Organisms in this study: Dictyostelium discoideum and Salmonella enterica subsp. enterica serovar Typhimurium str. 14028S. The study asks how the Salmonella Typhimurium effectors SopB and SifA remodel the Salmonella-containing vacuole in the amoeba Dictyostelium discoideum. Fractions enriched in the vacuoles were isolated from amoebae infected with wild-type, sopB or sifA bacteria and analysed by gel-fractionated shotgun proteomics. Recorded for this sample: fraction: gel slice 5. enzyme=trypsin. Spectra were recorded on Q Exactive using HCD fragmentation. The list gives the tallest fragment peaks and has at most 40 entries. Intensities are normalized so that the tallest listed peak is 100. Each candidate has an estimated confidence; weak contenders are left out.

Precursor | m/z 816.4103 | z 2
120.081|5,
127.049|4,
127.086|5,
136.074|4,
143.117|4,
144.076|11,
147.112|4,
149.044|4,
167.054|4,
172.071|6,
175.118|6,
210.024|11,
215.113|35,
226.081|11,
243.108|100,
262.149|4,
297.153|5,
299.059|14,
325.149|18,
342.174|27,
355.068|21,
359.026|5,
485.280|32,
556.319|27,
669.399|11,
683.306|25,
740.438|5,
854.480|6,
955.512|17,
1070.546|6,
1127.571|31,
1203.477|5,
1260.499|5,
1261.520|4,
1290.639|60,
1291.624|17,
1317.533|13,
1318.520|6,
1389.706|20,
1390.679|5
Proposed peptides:
1. [+57.0215]-NAVYGDTNAIAPGGVR [very likely]
Formula: C69H110N22O24 | Share of listed intensity explained: 69% | Backbone bonds with an ion: 11 of 15 | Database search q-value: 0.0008 | Neutral mass: 1630.806 Da | Order taken from the database: D6-T7, P12-V15
Fragment assignments:
  175.118 y1
  485.280 y5
  556.319 y6
  669.399 y7
  740.438 y8
  854.480 y9
  1070.546 y11
  1127.571 y12
  1290.639 y13
  1389.706 y14
  172.071 b1
  243.108 b2
  342.174 b3
  226.081 b2-NH3
  325.149 b3-NH3
  144.076 a1
  215.113 a2
  136.074 imm Y